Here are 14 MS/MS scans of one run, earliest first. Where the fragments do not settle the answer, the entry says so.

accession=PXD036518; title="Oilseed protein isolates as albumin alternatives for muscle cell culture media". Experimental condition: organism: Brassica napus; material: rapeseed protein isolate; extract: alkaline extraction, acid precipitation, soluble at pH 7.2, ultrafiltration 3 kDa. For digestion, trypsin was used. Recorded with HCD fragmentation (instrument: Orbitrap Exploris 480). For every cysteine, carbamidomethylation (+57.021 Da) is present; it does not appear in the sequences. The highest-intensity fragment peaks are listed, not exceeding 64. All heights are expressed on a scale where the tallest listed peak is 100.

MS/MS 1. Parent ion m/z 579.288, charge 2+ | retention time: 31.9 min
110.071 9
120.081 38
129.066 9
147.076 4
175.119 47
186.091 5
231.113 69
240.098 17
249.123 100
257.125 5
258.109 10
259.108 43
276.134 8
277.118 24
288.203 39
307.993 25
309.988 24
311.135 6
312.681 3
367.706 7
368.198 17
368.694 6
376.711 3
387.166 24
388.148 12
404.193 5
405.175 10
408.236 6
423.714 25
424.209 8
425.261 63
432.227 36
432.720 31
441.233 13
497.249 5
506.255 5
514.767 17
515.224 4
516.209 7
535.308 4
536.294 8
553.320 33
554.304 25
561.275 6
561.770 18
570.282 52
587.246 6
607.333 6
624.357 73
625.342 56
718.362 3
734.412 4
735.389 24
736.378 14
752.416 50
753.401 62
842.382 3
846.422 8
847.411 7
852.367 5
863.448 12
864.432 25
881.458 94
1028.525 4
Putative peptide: EFQQ[Deamidated]AQHLR - favoured / EFQ[Deamidated]QAQHLR - outside chance
Same sequence; the site is what is uncertain.
Explained peaks (first sequence):
immonium H 110.071
immonium F 120.081
y1 175.119
a2 249.123
internal QQ[Deamidated] 258.109
b2-H2O 259.108
internal FQ 276.134
b2 277.118
y2 288.203
y5²⁺ 312.681
y6-NH3²⁺ 368.694
b3-H2O 387.166
b3-NH3 388.148
b3 405.175
y3-NH3 408.236
y3 425.261
y7-NH3²⁺ 432.720
y7²⁺ 441.233
y8-NH3²⁺ 506.255
y8²⁺ 514.767
b4-H2O 516.209
y4-H2O 535.308
y4-NH3 536.294
y4 553.320
prec-H2O²⁺ 570.282
b5-H2O 587.246
y5-NH3 607.333
y5 624.357
y6-NH3 736.378
y6 753.401
b7-H2O 852.367
y7-NH3 864.432
y7 881.458
y8 1028.525

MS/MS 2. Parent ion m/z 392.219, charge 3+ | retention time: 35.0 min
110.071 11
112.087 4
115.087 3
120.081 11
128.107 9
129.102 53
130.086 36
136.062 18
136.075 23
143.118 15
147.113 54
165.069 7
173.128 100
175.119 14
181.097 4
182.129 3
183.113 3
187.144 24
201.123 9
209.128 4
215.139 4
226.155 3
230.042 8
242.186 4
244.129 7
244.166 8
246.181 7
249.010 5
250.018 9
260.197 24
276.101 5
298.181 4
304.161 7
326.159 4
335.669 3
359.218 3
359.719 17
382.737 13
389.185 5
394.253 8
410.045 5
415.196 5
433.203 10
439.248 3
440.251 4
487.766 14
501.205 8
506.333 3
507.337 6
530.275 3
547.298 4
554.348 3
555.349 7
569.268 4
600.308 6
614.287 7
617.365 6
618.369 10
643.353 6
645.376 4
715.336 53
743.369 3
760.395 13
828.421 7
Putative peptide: SITIN[Deamidated]RNDLK - favoured / SITINRN[Deamidated]DLK - outside chance
Same sequence; the site is what is uncertain.
Explained peaks (first sequence):
immonium R-NH3 112.087
y1-H2O 129.102
y1-NH3 130.086
y1 147.113
a2 173.128
b2-H2O 183.113
b2 201.123
y2-H2O 242.186
y2 260.197
y8²⁺ 487.766
internal N[Deamidated]RND 501.205
y6-NH3 743.369
y6 760.395

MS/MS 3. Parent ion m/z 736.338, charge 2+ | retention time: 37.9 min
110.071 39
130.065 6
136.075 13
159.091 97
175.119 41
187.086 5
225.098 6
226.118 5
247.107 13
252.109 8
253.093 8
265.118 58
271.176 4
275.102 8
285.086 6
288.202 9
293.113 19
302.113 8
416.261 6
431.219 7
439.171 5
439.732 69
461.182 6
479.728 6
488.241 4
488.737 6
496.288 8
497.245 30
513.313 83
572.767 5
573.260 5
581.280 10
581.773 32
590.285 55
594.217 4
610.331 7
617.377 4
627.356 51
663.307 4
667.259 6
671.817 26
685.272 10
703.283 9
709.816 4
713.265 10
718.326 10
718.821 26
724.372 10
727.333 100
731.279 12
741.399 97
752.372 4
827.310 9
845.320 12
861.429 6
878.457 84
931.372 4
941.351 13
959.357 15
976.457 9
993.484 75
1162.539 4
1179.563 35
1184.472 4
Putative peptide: EYWDHNNPQIR - secure
Residues the ladder does not order: none
Explained peaks:
immonium H 110.071
immonium Y 136.075
immonium W 159.091
y1 175.119
internal DH-CO 225.098
internal PQ 226.118
internal HN 252.109
internal DH 253.093
a2 265.118
y2-NH3 271.176
b2-H2O 275.102
y2 288.202
b2 293.113
internal WD 302.113
y3 416.261
y7-NH3²⁺ 431.219
internal WDH 439.171
y7²⁺ 439.732
b3-H2O 461.182
y8-H2O²⁺ 488.241
y8-NH3²⁺ 488.737
y4-NH3 496.288
y8²⁺ 497.245
y4 513.313
y9-H2O²⁺ 581.280
y9-NH3²⁺ 581.773
y9²⁺ 590.285
b4 594.217
y5-NH3 610.331
y5 627.356
y10-NH3²⁺ 663.307
y10²⁺ 671.817
a5 703.283
b5-H2O 713.265
y6-NH3 724.372
prec-H2O²⁺ 727.333
b5 731.279
y6 741.399
b6-H2O 827.310
b6 845.320
y7-NH3 861.429
y7 878.457
a7 931.372
b7-H2O 941.351
b7 959.357
y8-NH3 976.457
y8 993.484
y9-NH3 1162.539
y9 1179.563
b9 1184.472

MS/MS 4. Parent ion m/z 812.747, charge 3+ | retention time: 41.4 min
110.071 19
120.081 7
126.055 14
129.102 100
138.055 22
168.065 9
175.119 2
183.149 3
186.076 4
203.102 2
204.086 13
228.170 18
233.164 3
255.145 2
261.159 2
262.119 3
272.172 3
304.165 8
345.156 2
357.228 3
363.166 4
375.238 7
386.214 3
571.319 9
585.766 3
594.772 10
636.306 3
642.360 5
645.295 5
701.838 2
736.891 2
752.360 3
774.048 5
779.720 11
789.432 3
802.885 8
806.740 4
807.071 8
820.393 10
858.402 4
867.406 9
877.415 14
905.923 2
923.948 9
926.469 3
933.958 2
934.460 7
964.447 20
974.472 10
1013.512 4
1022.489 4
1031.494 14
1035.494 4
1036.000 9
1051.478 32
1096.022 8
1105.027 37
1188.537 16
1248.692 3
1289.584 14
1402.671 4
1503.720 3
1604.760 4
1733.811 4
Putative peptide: VKFNTIETTLTHSSGP[Oxidation]ASYGGPR - favoured
Explained peaks:
immonium H 110.071
immonium F 120.081
y1 175.119
internal TT 203.102
b2 228.170
y2-NH3 255.145
internal FN 262.119
y2 272.172
internal FNT-H2O 345.156
b3-H2O 357.228
internal FNT 363.166
b3 375.238
y4 386.214
y12-H2O²⁺ 585.766
y12²⁺ 594.772
y6 636.306
y13²⁺ 645.295
y14²⁺ 701.838
b13²⁺ 736.891
y15²⁺ 752.360
y22³⁺ 779.720
y16²⁺ 802.885
prec-H2O³⁺ 806.740
prec-NH3³⁺ 807.071
y8 820.393
y17-H2O²⁺ 858.402
y17²⁺ 867.406
y9 877.415
y18²⁺ 923.948
y10 964.447
y19²⁺ 974.472
y20-H2O²⁺ 1022.489
y20²⁺ 1031.494
y11 1051.478
y21-H2O²⁺ 1096.022
y21²⁺ 1105.027
y12 1188.537
b11 1248.692
y13 1289.584
y14 1402.671
y15 1503.720
y16 1604.760
y17 1733.811

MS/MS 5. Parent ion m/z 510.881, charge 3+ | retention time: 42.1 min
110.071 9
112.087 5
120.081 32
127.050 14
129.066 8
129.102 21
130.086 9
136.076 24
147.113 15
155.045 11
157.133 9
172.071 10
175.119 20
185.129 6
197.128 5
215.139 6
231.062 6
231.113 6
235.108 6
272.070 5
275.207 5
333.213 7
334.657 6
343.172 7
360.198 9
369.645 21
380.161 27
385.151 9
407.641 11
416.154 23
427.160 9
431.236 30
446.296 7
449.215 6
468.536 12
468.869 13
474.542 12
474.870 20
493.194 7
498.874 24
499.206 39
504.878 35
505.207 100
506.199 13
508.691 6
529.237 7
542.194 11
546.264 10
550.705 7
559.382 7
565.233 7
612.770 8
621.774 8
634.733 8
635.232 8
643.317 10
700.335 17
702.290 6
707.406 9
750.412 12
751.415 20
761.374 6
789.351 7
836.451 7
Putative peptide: QCLIYDGPDANAR, carrying a calcium ion in place of two protons (+37.947 Da) at an undetermined site - probable
Explained peaks:
immonium R-NH3 112.087
immonium Y 136.076
y1 175.119
b2-NH3 272.070
y3-NH3 343.172
y3 360.198
b3-NH3 385.151
y8²⁺ 427.160
y4 431.236
prec-H2O³⁺ 504.878
prec-NH3³⁺ 505.207
y9²⁺ 508.691
y5-NH3 529.237
y5 546.264
y10²⁺ 565.233
y11-H2O²⁺ 612.770
y11²⁺ 621.774
y6 643.317
y7 700.335

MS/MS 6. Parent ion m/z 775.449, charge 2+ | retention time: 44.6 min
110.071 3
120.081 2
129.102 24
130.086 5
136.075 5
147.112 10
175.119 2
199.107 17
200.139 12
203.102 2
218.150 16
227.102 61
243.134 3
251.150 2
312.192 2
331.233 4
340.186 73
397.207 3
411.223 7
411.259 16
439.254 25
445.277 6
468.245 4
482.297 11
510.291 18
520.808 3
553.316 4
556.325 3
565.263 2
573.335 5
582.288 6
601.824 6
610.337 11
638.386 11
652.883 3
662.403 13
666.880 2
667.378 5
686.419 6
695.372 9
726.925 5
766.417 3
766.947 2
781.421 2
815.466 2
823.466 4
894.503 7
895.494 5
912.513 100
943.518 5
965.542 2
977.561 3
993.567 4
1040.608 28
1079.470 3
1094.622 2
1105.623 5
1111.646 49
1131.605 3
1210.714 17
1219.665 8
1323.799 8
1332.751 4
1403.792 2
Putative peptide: PELVAKPELQNIAK - secure
Residues the ladder does not order: none
Explained peaks:
y1-H2O 129.102
y1-NH3 130.086
y1 147.112
a2 199.107
y2-H2O 200.139
y2 218.150
b2 227.102
internal EL 243.134
a3 312.192
y3 331.233
b3 340.186
a4 411.259
b4 439.254
y4 445.277
internal PELQ 468.245
a5 482.297
b5 510.291
y9²⁺ 520.808
b10²⁺ 553.316
y10²⁺ 556.325
y5 573.335
internal PELQN 582.288
b11-NH3²⁺ 601.824
b11²⁺ 610.337
b6 638.386
y12²⁺ 662.403
b12²⁺ 666.880
y6 686.419
internal PELQNI 695.372
y13²⁺ 726.925
y7 815.466
y8-H2O 894.503
y8-NH3 895.494
y8 912.513
b9 977.561
y9 1040.608
y10-NH3 1094.622
b10 1105.623
y10 1111.646
y11 1210.714
b11 1219.665
y12 1323.799
b12 1332.751
b13 1403.792

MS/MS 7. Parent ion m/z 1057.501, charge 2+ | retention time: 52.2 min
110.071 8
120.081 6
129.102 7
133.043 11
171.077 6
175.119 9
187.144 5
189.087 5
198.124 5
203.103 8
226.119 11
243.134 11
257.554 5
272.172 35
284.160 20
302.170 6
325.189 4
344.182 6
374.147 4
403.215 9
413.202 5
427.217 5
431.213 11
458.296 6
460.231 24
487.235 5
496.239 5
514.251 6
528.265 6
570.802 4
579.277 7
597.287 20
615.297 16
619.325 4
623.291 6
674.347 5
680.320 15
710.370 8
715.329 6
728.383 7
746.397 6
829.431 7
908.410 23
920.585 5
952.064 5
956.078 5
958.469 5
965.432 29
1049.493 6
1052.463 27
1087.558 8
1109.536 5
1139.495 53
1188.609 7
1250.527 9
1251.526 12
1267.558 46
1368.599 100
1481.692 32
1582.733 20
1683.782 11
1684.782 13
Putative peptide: STLETTLTQSSGPMGYGMPR - secure
Residues the ladder does not order: S1-T2, P13-M14
Explained peaks:
b2-H2O 171.077
y1 175.119
b2 189.087
internal TT 203.103
internal LE 243.134
y2 272.172
b3-H2O 284.160
b3 302.170
internal TLE 344.182
y3 403.215
b4-H2O 413.202
b4 431.213
y4 460.231
b5-H2O 514.251
b6-H2O 615.297
y5 623.291
y6 680.320
b7-H2O 728.383
b7 746.397
b8-H2O 829.431
y8 908.410
b9-NH3 958.469
y9 965.432
y10 1052.463
y11 1139.495
y12-NH3 1250.527
y12-NH3 13C 1251.526
y12 1267.558
y13 1368.599
y14 1481.692
y15 1582.733
y16 1683.782
y16 13C 1684.782

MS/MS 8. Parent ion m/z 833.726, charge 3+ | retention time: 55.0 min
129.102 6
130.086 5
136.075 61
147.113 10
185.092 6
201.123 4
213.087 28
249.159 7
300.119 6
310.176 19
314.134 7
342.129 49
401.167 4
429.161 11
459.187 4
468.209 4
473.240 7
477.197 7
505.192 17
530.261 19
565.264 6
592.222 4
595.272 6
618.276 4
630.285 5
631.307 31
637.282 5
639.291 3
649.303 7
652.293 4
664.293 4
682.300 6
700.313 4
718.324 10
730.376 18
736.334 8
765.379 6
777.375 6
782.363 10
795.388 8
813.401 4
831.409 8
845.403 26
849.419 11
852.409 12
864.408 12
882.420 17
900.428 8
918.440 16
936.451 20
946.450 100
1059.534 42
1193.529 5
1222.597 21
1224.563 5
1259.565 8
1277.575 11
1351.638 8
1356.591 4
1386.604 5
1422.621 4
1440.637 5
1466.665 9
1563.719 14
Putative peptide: K[Hex]SDGVSLSPDEYITDVTGYYK - uncertain
Explained peaks:
y1-H2O 129.102
y1-NH3 130.086
immonium Y 136.075
y1 147.113
internal SP 185.092
internal SL 201.123
internal PD 213.087
internal SPD 300.119
y2 310.176
internal PDE 342.129
internal SPDE 429.161
y3 473.240
internal PDEY 505.192
y4 530.261
internal PDEYI 618.276
b11-H2O²⁺ 630.285
y5 631.307
b11²⁺ 639.291
b5 649.303
b6-H2O 718.324
y6 730.376
b6 736.334
y13²⁺ 782.363
b7-H2O 831.409
y7 845.403
b7 849.419
y15²⁺ 882.420
b8-H2O 918.440
b8 936.451
y8 946.450
y9 1059.534
y10 1222.597
b11-H2O 1259.565
b11 1277.575
y11 1351.638
b12-H2O 1422.621
b12 1440.637
y12 1466.665
y13 1563.719

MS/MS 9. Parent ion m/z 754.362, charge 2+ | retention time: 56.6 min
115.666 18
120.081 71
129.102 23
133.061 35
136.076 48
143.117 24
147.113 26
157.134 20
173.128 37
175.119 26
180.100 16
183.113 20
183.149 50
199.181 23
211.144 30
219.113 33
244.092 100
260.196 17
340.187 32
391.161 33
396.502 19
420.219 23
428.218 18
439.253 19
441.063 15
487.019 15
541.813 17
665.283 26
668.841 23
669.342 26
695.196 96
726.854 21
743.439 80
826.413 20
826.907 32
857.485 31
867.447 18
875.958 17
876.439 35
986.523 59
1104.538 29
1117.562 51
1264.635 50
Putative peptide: DQFMENPLLSASR - secure
Organism: Brassica napus
Residues the ladder does not order: D1-Q2, P7-L9, S10-S12
Explained peaks:
immonium F 120.081
y1 175.119
b2 244.092
b3 391.161
y4 420.219
y7 743.439
y8 857.485
y9 986.523
y10 1117.562
y11 1264.635

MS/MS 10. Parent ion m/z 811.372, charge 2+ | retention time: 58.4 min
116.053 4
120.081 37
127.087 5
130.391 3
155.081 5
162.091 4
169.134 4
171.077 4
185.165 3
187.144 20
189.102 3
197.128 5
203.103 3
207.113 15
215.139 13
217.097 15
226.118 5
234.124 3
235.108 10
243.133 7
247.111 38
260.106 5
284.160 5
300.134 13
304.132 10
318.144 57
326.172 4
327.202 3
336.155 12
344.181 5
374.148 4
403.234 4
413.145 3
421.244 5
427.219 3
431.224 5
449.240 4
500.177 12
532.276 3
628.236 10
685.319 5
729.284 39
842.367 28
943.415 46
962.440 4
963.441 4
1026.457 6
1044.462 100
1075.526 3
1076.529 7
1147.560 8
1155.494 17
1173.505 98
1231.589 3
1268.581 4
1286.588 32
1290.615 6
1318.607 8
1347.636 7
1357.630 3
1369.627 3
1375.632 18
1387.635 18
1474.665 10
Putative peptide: STFLETPPTNDEDR - uncertain
Explained peaks:
immonium F 120.081
b2-H2O 171.077
internal LE-CO 215.139
internal LE 243.133
b3-H2O 318.144
internal LET-H2O 326.172
b3 336.155
internal LET 344.181
a4 421.244
b4 449.240
y8 943.415
y9-H2O 1026.457
y9 1044.462
y10-H2O 1155.494
y10 1173.505
y11-H2O 1268.581
y11 1286.588

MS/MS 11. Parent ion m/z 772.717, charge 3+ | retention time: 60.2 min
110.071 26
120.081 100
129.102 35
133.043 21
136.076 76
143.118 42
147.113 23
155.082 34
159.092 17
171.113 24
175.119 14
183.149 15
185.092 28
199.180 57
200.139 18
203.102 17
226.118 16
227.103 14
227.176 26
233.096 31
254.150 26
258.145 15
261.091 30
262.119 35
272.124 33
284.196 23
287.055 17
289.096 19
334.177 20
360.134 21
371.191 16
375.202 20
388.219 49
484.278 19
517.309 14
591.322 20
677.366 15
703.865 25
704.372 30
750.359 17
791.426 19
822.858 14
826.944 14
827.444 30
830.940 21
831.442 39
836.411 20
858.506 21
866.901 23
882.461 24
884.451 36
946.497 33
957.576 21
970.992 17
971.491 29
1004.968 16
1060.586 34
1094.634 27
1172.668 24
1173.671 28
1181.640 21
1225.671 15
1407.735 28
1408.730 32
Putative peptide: DM[Oxidation]ICQAVEQMHVDLLVVGSR - favoured / EMICQAVEQMHVDLLVVGSR at M+2 - outside chance
More than one sequence is compatible with the scan.
Explained peaks (first sequence):
immonium H 110.071
immonium C(cam) 133.043
y1 175.119
y5 517.309
y12²⁺ 677.366
y14²⁺ 791.426
y15²⁺ 826.944
y8 858.506
y16-NH3²⁺ 882.461
y9 957.576
y17²⁺ 970.992
y17²⁺ 13C 971.491
y10 1094.634
y11 1225.671

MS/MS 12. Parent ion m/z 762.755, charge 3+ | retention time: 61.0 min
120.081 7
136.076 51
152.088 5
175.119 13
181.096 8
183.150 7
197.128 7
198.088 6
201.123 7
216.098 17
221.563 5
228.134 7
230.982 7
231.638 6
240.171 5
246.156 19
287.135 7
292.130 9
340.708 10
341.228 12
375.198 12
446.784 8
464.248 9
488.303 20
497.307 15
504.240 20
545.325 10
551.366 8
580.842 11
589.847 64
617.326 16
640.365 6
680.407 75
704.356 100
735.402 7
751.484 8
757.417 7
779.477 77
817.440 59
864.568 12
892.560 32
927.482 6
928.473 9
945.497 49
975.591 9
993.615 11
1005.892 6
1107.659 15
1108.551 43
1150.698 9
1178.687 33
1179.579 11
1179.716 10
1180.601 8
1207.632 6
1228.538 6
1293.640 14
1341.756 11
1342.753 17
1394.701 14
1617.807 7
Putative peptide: RALPLEVLTNAYQISLEEAR - secure
Residues the ladder does not order: R1-L3, P4-L5
Explained peaks:
immonium Y 136.076
y1 175.119
internal TN-H2O 198.088
internal IS 201.123
internal TN 216.098
y2 246.156
internal TNA 287.135
internal YQ 292.130
b6²⁺ 340.708
b3 341.228
y3 375.198
b8²⁺ 446.784
y8-H2O²⁺ 464.248
b9-H2O²⁺ 488.303
b9²⁺ 497.307
y4 504.240
b10-H2O²⁺ 545.325
b5 551.366
b11-H2O²⁺ 580.842
b11²⁺ 589.847
y5 617.326
b6 680.407
y6 704.356
b13²⁺ 735.402
a7 751.484
b7 779.477
y7 817.440
a8 864.568
b8 892.560
y8-H2O 927.482
y8-NH3 928.473
y8 945.497
b9-H2O 975.591
b9 993.615
b10 1107.659
a11 1150.698
b11 1178.687
y11 1293.640
b12 1341.756
b12 13C 1342.753
y12 1394.701

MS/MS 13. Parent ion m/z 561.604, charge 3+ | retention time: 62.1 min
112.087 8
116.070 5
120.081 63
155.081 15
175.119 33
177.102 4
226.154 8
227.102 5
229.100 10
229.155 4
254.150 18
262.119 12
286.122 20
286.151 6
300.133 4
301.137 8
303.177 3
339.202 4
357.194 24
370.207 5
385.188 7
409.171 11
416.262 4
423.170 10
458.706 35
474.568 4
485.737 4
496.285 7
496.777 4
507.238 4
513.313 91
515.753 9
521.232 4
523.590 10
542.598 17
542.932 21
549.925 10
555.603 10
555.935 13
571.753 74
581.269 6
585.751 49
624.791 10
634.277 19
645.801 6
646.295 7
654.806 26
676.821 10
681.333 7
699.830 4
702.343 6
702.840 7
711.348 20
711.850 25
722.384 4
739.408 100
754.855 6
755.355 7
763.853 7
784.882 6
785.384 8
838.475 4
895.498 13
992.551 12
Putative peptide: none found

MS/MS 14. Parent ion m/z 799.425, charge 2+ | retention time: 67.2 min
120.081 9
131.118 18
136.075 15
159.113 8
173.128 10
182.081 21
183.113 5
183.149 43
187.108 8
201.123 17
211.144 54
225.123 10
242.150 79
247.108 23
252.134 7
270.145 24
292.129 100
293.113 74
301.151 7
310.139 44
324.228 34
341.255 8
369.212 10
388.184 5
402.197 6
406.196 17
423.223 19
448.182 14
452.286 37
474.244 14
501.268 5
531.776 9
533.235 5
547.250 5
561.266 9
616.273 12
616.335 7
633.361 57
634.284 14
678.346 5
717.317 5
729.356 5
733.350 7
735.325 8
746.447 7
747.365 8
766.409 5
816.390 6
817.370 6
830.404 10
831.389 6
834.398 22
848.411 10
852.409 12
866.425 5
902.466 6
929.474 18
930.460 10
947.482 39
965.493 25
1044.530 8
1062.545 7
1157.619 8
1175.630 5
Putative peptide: VTSVNSYTLPILQY - secure
Residues the ladder does not order: V1-T2, S3-N5, S6-T8
Explained peaks:
immonium Y 136.075
internal SV-CO 159.113
a2 173.128
y1 182.081
b2-H2O 183.113
internal LP-CO 183.149
internal SV 187.108
b2 201.123
internal LP 211.144
internal LQ 242.150
b3-H2O 270.145
y2-H2O 292.129
y2-NH3 293.113
internal SVN 301.151
y2 310.139
internal LPI 324.228
b4-H2O 369.212
internal SVNS 388.184
internal TSVN 402.197
y3-NH3 406.196
y3 423.223
internal PILQ 452.286
b5 501.268
y5-NH3 616.335
y5 633.361
b7-H2O 733.350
y6 746.447
b8-H2O 834.398
b8 852.409
b9-H2O 947.482
b9 965.493
b10-H2O 1044.530
b10 1062.545
b11-H2O 1157.619
b11 1175.630